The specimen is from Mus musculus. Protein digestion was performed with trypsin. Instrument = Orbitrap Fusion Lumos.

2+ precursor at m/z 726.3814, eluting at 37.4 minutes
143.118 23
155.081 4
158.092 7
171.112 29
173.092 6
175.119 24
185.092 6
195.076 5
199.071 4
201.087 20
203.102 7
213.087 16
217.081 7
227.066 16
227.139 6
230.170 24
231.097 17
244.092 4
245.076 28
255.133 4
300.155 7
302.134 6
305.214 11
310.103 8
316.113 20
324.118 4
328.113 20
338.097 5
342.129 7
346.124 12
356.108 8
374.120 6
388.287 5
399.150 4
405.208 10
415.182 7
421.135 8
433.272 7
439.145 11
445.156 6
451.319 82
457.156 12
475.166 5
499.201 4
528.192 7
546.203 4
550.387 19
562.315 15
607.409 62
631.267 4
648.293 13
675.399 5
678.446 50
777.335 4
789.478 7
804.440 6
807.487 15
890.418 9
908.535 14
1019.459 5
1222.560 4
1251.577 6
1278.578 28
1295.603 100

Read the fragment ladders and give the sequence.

Since the precursor at m/z 726.3814 has charge 2+, its neutral mass is 1450.748 Da.

The y series is read from the C-terminus and starts from water plus a proton (19.018):
y1 451.319: +432.301 = K(+304.21)
y2 550.387: +99.068 = V
y3 607.409: +57.022 = G
y4 678.446: +71.037 = A
y5 807.487: +129.041 = E
y6 908.535: +101.048 = T
Gap between the last y ion and the whole peptide (MH+): 543.22 = a gap, left open

b ladder (N-terminus first), start = proton (1.007):
b2 171.112: +170.105 = a gap, perhaps A + V, or G + L/I
b3 300.155: +129.043 = E
b4 415.182: +115.027 = D

Across the two ladders, b 415.182 to the complement of y 908.535: 129.05 = E

Combined: <gap 170.105>EDETEAGVK(tmtpro). These steps give only the mass of each gap.

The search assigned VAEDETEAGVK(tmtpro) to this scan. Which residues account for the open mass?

- VA: calculated 170.106, observed 170.105
Calculated mass 1450.748 Da; observed 1450.748 Da.

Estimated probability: 99%
Peaks accounted for:
| m/z | ion |
|---|---|
| 143.118 | a2+ |
| 171.112 | b2+ |
| 300.155 | b3+ |
| 302.134 | int(TEA) |
| 305.214 | cleaved tag |
| 316.113 | int(AED) |
| 328.113 | int(DET-H2O) |
| 346.124 | int(DET) |
| 356.108 | int(EDE-H2O) |
| 374.120 | int(EDE) |
| 415.182 | b4+ |
| 445.156 | int(AEDE) |
| 451.319 | y1+ |
| 475.166 | int(EDET) |
| 550.387 | y2+ |
| 607.409 | y3+ |
| 678.446 | y4+ |
| 789.478 | y5-H2O+ |
| 807.487 | y5+ |
| 908.535 | y6+ |